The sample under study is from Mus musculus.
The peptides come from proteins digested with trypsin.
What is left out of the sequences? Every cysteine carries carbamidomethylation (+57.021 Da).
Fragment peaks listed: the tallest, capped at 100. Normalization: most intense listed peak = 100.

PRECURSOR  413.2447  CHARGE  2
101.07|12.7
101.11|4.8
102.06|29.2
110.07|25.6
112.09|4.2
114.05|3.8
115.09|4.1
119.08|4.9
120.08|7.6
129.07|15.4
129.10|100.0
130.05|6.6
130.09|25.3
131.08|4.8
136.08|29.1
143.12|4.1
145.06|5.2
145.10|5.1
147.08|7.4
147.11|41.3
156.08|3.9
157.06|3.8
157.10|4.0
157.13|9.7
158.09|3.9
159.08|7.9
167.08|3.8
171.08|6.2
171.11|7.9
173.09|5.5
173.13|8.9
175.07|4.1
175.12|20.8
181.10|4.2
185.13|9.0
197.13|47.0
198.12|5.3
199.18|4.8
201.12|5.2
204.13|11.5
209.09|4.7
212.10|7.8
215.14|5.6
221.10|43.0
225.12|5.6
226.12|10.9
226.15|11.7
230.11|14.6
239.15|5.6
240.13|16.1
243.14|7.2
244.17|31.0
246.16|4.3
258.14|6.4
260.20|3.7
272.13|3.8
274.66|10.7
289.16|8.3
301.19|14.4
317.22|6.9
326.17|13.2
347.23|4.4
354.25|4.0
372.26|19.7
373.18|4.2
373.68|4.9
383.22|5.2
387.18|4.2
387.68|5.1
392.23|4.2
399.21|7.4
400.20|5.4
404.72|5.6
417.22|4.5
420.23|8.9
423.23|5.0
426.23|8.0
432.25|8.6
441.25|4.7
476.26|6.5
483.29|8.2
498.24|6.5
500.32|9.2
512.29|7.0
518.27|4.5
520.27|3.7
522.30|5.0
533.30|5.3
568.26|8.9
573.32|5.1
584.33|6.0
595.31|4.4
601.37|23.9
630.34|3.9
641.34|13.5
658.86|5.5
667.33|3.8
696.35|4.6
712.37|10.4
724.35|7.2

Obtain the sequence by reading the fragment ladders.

The precursor sits at m/z 413.2447 with charge 2+, so the neutral mass is 824.475 Da.

We read the y series from the C-terminus, starting from water plus a proton (19.018):
y1 147.11: +128.09 = K
y2 244.17: +97.06 = P
y3 372.26: +128.09 = K
y4 500.32: +128.06 = Q
y5 601.37: +101.05 = T
Intact peptide (MH+) less the final y ion: 224.11 = an unresolved gap

b series, reading in from the N-terminus, initial value a proton (1.007):
b? 225.12: +224.11 = an unresolved gap
b? 326.17: +101.05 = T

Partial sequence: [224.11]TQKPK.

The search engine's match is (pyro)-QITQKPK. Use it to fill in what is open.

The gap of 224.11 is (pyro)-QI, calculated 224.116.
Its calculated mass is 824.476 Da, and the precursor gives 824.475.

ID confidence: very strong, 99%
Assignments:
101.07: immonium Q
101.11: immonium K
129.10: y1-18
130.09: y1-17
147.11: y1
197.13: a2
225.12: b2
226.15: y2-18
244.17: y2
301.19: y5(2+)
326.17: b3
354.25: y3-18
372.26: y3
483.29: y4-17
500.32: y4
601.37: y5